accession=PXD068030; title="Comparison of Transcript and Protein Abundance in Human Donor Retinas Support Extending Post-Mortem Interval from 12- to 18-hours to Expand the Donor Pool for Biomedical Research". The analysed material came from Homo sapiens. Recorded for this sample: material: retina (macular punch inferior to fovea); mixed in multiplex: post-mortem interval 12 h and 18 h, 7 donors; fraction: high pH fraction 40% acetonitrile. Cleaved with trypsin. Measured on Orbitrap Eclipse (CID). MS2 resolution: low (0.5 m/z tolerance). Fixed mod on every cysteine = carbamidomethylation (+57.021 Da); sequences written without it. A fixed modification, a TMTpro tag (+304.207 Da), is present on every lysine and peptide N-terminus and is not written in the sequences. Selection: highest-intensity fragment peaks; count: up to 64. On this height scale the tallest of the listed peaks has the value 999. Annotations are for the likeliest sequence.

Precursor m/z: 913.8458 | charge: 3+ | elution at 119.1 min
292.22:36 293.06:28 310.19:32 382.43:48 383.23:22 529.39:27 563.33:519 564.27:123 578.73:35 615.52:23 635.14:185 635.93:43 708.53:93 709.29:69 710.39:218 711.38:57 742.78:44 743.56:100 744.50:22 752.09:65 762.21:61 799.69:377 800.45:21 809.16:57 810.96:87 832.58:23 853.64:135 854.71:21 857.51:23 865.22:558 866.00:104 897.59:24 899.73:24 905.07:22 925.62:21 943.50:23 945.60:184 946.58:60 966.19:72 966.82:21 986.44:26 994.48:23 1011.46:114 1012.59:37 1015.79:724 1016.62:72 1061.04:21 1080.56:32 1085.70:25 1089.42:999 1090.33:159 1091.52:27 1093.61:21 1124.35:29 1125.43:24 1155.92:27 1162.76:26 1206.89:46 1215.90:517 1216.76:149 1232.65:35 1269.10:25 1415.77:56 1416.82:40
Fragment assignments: 310.19 y2 +QY; 563.33 y5 +PGV; 710.39 y6 +F; 1011.46 y9 +SDV; 832.58 b5; 945.60 b6 +I; 635.14 b9(2+) +PLL; 1415.77 b10 +F; 708.53 b10(2+); 752.09 b11(2+) +S; 865.22 b13(2+) +LL; 966.19 b15(2+) +SD; 1015.79 b16(2+) +V; 1089.42 b17(2+) +F; 1215.90 b20(2+) +PGV; 292.22 y2-18; 994.48 y9-17; 799.69 b12-18(2+); 564.27 y5 isotope; 711.38 y6 isotope; 946.58 b6 isotope; 1012.59 y9 isotope; 1416.82 b10 isotope
Top candidate: LVAEDIPLLFSLLSDVFPGVQY (confidence 0.90)
Modifications: only the fixed ones
Elemental formula: C125[13C]7H204N24[15N]2O36
Calculated mass: 2738.5107 Da
Precursor error: +1.8 ppm
Intensity explained: 73%
Cleavages seen: 10 of 21
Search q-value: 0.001
Source protein: Cytoplasmic dynein 1 heavy chain 1 (DYNC1H1, Q14204)
Location: 2149-2170
Organism: Homo sapiens
Residues the ladder does not order: L1-D5, P7-L9, S14-D15, P18-V20, Q21-Y22